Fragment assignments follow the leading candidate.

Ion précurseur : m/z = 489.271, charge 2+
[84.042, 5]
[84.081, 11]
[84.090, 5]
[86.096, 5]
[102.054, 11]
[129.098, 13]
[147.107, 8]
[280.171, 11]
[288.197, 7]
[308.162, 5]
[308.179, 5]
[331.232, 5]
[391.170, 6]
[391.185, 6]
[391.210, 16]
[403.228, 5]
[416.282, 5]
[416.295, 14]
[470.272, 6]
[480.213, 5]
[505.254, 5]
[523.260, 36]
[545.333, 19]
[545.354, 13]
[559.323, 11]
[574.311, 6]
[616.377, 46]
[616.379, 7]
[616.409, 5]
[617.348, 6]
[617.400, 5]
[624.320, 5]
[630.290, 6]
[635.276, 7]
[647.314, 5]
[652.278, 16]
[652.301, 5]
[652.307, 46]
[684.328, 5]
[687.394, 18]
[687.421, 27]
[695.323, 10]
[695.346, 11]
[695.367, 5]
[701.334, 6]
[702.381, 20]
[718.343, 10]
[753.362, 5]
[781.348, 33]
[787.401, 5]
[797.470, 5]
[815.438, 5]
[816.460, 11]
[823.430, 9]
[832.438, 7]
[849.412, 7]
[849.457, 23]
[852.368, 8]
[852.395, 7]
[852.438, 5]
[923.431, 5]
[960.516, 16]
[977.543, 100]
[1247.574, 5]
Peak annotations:
331.232	y3
574.311	y5
702.381	y6
849.457	y7
647.314	b5
718.343	b6
630.290	b5-NH3
701.334	b6-NH3
977.543	precursor
84.081	imm(K-NH3)
86.096	imm(L/I)
102.054	imm(E)
Candidate sequences:
1. KFQENALK 90%
Mods: none; Calculated monoisotopic mass: 976.5342 Da; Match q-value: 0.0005; Stretches of unproven order: E4-N5, L7-K8

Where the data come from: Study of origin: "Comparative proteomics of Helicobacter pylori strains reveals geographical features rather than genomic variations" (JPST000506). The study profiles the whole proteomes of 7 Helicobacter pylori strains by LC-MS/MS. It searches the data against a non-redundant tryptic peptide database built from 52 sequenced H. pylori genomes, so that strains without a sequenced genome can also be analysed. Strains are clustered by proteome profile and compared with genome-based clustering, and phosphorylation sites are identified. Bacterial cell lysates digested with trypsin, with phosphopeptide analysis; LC-MS/MS on Q Exactive and TripleTOF 5600 instruments. Digestion protease: trypsin.